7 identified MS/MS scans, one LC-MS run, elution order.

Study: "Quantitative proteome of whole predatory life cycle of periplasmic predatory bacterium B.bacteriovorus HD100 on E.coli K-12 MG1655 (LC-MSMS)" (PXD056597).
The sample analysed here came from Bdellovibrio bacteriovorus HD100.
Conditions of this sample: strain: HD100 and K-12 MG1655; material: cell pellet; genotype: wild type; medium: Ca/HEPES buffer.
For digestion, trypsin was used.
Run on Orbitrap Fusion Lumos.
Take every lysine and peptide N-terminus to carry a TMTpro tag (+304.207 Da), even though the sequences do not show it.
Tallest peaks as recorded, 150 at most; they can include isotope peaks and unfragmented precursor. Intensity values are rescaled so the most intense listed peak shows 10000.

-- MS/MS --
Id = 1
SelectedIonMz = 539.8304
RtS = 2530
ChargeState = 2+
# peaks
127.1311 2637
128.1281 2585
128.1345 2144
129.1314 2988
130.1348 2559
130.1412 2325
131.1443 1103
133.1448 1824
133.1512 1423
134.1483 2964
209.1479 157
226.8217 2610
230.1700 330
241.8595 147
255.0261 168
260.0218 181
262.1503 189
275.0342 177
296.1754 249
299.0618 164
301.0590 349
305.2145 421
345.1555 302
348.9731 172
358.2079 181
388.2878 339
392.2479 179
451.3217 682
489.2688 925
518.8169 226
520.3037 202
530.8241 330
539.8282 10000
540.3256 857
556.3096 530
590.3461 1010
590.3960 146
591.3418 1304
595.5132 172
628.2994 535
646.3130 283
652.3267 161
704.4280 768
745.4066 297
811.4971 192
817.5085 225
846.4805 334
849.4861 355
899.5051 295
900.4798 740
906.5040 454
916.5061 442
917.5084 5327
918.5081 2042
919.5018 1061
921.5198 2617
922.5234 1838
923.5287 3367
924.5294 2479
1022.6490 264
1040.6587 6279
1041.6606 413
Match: SQAILSR 0.90
Matched intensity: 49%
Matched peaks:
262.1503 → y2
392.2479 → b1
520.3037 → b2
591.3418 → b3
704.4280 → b4
817.5085 → b5
358.2079 → y3-NH3
530.8241 → parent-H2O(2+)
539.8282 → parent(2+)
305.2145 → intact tag
127.1311 → reporter ion
128.1281 → reporter ion
128.1345 → reporter ion
129.1314 → reporter ion
130.1348 → reporter ion
130.1412 → reporter ion
131.1443 → reporter ion
133.1448 → reporter ion
133.1512 → reporter ion
134.1483 → reporter ion
540.3256 → parent(2+)+i

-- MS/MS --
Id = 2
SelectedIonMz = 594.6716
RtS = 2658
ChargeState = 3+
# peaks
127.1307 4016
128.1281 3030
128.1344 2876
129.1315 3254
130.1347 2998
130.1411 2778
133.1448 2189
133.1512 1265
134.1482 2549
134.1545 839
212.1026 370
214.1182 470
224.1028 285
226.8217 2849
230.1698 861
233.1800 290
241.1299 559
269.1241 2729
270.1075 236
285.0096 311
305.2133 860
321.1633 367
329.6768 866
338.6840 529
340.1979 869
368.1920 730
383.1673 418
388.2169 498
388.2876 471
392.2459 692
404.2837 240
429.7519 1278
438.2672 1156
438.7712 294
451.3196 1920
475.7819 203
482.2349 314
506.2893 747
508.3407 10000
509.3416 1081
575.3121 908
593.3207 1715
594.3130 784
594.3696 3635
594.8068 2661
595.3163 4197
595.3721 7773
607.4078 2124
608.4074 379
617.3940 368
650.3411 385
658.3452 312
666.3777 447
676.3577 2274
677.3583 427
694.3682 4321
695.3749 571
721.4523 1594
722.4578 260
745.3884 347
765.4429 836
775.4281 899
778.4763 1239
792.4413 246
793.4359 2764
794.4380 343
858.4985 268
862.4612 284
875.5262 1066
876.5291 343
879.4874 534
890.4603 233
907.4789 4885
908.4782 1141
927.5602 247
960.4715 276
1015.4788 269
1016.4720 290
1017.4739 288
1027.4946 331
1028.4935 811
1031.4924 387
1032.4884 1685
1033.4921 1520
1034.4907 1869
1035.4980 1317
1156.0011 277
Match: SNSTVNPGNVGK 0.99
Matched intensity: 65%
Matched peaks:
451.3196 → y1
508.3407 → y2
607.4078 → y3
721.4523 → y4
778.4763 → y5
875.5262 → y6
438.2672 → y6(2+)
392.2459 → b1
506.2893 → b2
694.3682 → b4
793.4359 → b5
907.4789 → b6
858.4985 → y6-NH3
429.7519 → y6-NH3(2+)
575.3121 → b3-H2O
676.3577 → b4-H2O
775.4281 → b5-H2O
890.4603 → b6-NH3
666.3777 → a4
765.4429 → a5
879.4874 → a6
212.1026 → internal NP
214.1182 → internal VN
269.1241 → internal NPG
368.1920 → internal VNPG
383.1673 → internal NPGN
305.2133 → intact tag
127.1307 → reporter ion
128.1281 → reporter ion
128.1344 → reporter ion
129.1315 → reporter ion
130.1347 → reporter ion
130.1411 → reporter ion
133.1448 → reporter ion
133.1512 → reporter ion
134.1482 → reporter ion
134.1545 → reporter ion
438.7712 → y6(2+)+i
509.3416 → y2+i
608.4074 → y3+i
677.3583 → b4-H2O+i
695.3749 → b4+i
722.4578 → y4+i
794.4380 → b5+i
876.5291 → y6+i
908.4782 → b6+i

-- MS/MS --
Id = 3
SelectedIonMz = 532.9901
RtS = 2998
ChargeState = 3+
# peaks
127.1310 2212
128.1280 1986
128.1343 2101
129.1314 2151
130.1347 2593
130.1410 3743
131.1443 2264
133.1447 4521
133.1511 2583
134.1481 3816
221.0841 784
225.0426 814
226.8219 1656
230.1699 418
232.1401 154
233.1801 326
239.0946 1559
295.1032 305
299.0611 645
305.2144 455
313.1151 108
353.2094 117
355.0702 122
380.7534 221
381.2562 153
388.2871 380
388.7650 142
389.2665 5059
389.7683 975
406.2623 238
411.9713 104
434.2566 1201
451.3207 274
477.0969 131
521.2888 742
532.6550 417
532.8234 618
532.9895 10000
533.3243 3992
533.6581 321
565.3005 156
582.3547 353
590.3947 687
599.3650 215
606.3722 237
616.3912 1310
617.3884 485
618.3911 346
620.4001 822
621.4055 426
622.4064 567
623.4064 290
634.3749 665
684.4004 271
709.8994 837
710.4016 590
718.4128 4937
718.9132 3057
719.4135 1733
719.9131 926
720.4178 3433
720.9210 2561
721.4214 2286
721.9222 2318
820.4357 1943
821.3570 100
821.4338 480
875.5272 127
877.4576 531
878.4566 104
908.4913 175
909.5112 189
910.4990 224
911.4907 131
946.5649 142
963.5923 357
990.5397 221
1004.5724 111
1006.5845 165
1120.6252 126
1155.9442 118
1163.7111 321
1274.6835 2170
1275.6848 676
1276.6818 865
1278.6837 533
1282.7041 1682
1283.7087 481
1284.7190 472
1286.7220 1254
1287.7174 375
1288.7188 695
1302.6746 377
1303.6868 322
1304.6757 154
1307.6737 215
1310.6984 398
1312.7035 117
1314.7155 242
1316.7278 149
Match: ESLADGIKR 0.99
Matched intensity: 54%
Matched peaks:
389.2665 → y4(2+)
963.5923 → y6
1163.7111 → y8
582.3547 → y8(2+)
434.2566 → b1
521.2888 → b2
634.3749 → b3
820.4357 → b5
877.4576 → b6
990.5397 → b7
590.3947 → y2-NH3
380.7534 → y4-NH3(2+)
875.5272 → y5-NH3
946.5649 → y6-NH3
406.2623 → a1
606.3722 → a3
532.9895 → parent(3+)
305.2144 → intact tag
127.1310 → reporter ion
128.1280 → reporter ion
128.1343 → reporter ion
129.1314 → reporter ion
130.1347 → reporter ion
130.1410 → reporter ion
131.1443 → reporter ion
133.1447 → reporter ion
133.1511 → reporter ion
134.1481 → reporter ion
381.2562 → y4-NH3(2+)+i
389.7683 → y4(2+)+i
533.3243 → parent(3+)+i
533.6581 → parent(3+)+2i
821.4338 → b5+i
878.4566 → b6+i

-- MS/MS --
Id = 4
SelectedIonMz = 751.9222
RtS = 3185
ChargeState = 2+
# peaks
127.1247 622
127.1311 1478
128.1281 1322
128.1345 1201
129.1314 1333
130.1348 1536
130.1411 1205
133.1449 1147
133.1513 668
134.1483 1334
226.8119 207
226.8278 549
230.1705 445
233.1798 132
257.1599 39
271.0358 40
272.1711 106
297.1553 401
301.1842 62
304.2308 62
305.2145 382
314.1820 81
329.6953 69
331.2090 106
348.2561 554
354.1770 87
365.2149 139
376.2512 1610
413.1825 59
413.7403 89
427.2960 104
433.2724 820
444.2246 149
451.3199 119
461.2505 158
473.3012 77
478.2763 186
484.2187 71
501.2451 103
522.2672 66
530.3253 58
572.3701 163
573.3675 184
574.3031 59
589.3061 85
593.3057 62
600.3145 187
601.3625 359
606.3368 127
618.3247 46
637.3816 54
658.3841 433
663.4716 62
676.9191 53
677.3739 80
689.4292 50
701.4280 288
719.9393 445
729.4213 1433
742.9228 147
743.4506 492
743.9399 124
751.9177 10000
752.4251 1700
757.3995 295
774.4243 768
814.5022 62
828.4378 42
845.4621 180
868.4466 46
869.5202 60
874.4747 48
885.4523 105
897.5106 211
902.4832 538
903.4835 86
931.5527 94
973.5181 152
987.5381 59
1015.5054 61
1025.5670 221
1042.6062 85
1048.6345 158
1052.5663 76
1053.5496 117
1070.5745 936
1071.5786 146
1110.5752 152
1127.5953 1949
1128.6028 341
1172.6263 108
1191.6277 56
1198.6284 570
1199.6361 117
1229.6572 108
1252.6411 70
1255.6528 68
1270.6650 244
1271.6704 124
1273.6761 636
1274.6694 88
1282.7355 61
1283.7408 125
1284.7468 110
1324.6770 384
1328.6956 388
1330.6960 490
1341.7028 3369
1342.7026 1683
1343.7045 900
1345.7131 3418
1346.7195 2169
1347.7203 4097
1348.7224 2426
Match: AGPAGAPAQFGVR 0.99
Matched intensity: 59%
Matched peaks:
331.2090 → y3
478.2763 → y4
606.3368 → y5
677.3739 → y6
774.4243 → y7
845.4621 → y8
902.4832 → y9
973.5181 → y10
1070.5745 → y11
1127.5953 → y12
376.2512 → b1
433.2724 → b2
530.3253 → b3
601.3625 → b4
658.3841 → b5
729.4213 → b6
897.5106 → b8
1025.5670 → b9
1229.6572 → b11
257.1599 → y2-NH3
314.1820 → y3-NH3
461.2505 → y4-NH3
589.3061 → y5-NH3
757.3995 → y7-NH3
828.4378 → y8-NH3
885.4523 → y9-NH3
1053.5496 → y11-NH3
1110.5752 → y12-NH3
348.2561 → a1
573.3675 → a4
701.4280 → a6
869.5202 → a8
742.9228 → parent-H2O(2+)
751.9177 → parent(2+)
297.1553 → internal PAQ
444.2246 → internal PAQF
501.2451 → internal PAQFG
600.3145 → internal PAQFGV
305.2145 → intact tag
127.1247 → reporter ion
127.1311 → reporter ion
128.1281 → reporter ion
128.1345 → reporter ion
129.1314 → reporter ion
130.1348 → reporter ion
130.1411 → reporter ion
133.1449 → reporter ion
133.1513 → reporter ion
134.1483 → reporter ion
752.4251 → parent(2+)+i
903.4835 → y9+i
1071.5786 → y11+i
1128.6028 → y12+i

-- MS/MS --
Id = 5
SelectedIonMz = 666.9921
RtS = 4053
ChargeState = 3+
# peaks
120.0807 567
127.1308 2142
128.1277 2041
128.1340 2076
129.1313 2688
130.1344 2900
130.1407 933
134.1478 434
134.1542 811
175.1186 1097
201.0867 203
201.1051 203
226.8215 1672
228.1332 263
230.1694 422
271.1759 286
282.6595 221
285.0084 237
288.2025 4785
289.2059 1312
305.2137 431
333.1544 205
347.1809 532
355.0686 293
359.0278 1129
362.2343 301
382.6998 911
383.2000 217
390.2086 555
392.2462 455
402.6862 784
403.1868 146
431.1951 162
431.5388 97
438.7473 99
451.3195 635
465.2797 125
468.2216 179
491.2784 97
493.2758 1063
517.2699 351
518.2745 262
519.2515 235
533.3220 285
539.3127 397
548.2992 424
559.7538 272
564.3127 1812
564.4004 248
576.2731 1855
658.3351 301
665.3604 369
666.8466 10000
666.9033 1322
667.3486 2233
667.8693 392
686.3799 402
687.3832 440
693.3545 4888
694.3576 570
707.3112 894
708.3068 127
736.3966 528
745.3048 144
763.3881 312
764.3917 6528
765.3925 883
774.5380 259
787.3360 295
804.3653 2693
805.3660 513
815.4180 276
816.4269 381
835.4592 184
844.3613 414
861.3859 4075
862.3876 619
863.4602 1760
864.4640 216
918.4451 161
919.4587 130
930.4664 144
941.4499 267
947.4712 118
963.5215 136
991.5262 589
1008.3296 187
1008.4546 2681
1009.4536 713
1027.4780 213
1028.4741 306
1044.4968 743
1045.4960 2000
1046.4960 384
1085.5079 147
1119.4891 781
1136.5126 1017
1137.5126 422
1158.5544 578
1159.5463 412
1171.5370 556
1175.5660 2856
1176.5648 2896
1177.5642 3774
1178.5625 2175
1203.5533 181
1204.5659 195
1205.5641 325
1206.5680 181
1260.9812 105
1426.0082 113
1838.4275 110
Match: GMAEAVQFGPMGEQSR 0.99
Matched intensity: 52%
Matched peaks:
175.1186 → y1
390.2086 → y3
519.2515 → y4
576.2731 → y5
707.3112 → y6
804.3653 → y7
402.6862 → y7(2+)
861.3859 → y8
431.1951 → y8(2+)
1008.4546 → y9
1136.5126 → y10
362.2343 → b1
493.2758 → b2
564.3127 → b3
693.3545 → b4
764.3917 → b5
863.4602 → b6
991.5262 → b7
787.3360 → y7-NH3
844.3613 → y8-NH3
1119.4891 → y10-NH3
559.7538 → y10-H2O(2+)
465.2797 → a2
665.3604 → a4
736.3966 → a5
835.4592 → a6
963.5215 → a7
201.0867 → internal AE
228.1332 → internal VQ
333.1544 → internal QFG
120.0807 → Imm-F
305.2137 → intact tag
127.1308 → reporter ion
128.1277 → reporter ion
128.1340 → reporter ion
129.1313 → reporter ion
130.1344 → reporter ion
130.1407 → reporter ion
134.1478 → reporter ion
134.1542 → reporter ion
403.1868 → y7(2+)+i
694.3576 → b4+i
765.3925 → b5+i
805.3660 → y7+i
862.3876 → y8+i
864.4640 → b6+i
1009.4536 → y9+i
1137.5126 → y10+i

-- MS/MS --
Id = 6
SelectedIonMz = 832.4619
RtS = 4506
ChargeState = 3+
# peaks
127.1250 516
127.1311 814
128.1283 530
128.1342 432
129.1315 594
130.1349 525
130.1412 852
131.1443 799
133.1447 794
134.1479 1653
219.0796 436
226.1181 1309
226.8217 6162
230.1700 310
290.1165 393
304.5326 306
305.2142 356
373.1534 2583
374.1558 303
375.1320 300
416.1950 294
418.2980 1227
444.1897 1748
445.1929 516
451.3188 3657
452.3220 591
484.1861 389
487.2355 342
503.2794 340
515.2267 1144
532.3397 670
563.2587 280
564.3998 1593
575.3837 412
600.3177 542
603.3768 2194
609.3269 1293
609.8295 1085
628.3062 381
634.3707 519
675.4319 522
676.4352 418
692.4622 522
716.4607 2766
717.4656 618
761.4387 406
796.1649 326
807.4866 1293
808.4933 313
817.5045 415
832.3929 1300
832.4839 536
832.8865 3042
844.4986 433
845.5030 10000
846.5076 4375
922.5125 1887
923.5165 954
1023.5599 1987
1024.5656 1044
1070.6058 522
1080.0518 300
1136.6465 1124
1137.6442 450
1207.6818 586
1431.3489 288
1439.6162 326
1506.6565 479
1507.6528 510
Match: INALEPQM[Oxidation]AALTDDQLK 0.99
Matched intensity: 74%
Matched peaks:
451.3188 → y1
564.3998 → y2
692.4622 → y3
807.4866 → y4
922.5125 → y5
1023.5599 → y6
1136.6465 → y7
1207.6818 → y8
418.2980 → b1
532.3397 → b2
603.3768 → b3
716.4607 → b4
845.5030 → b5
1070.6058 → b7
675.4319 → y3-NH3
503.2794 → y6-H2O(2+)
575.3837 → a3
817.5045 → a5
219.0796 → internal M[Oxidation]A
226.1181 → internal PQ
290.1165 → internal M[Oxidation]AA
373.1534 → internal PQM[Oxidation]
444.1897 → internal PQM[Oxidation]A
445.1929 → internal LTDD
515.2267 → internal PQM[Oxidation]AA
628.3062 → internal PQM[Oxidation]AAL
305.2142 → intact tag
127.1250 → reporter ion
127.1311 → reporter ion
128.1283 → reporter ion
128.1342 → reporter ion
129.1315 → reporter ion
130.1349 → reporter ion
130.1412 → reporter ion
131.1443 → reporter ion
133.1447 → reporter ion
134.1479 → reporter ion
374.1558 → internal PQM[Oxidation]+i
452.3220 → y1+i
676.4352 → y3-NH3+i
717.4656 → b4+i
808.4933 → y4+i
846.5076 → b5+i
923.5165 → y5+i
1024.5656 → y6+i
1137.6442 → y7+i

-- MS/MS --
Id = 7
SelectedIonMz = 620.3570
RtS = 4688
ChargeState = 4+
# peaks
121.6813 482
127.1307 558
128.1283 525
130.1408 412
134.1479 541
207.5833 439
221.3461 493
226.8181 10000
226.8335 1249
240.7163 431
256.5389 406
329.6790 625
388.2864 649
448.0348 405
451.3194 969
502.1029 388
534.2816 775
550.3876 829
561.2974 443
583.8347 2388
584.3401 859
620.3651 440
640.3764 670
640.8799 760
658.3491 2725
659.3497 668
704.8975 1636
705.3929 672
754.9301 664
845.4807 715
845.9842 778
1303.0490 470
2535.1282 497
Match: NDAEKIEVLSIPSIEGR 0.90
Matched intensity: 46%
Matched peaks:
561.2974 → y5
658.3491 → y6
329.6790 → y6(2+)
534.2816 → b2
583.8347 → b5(2+)
640.3764 → b6(2+)
704.8975 → b7(2+)
845.4807 → b10-H2O(2+)
127.1307 → reporter ion
128.1283 → reporter ion
130.1408 → reporter ion
134.1479 → reporter ion
584.3401 → b5(2+)+i
640.8799 → b6(2+)+i
659.3497 → y6+i
705.3929 → b7(2+)+i
845.9842 → b10-H2O(2+)+i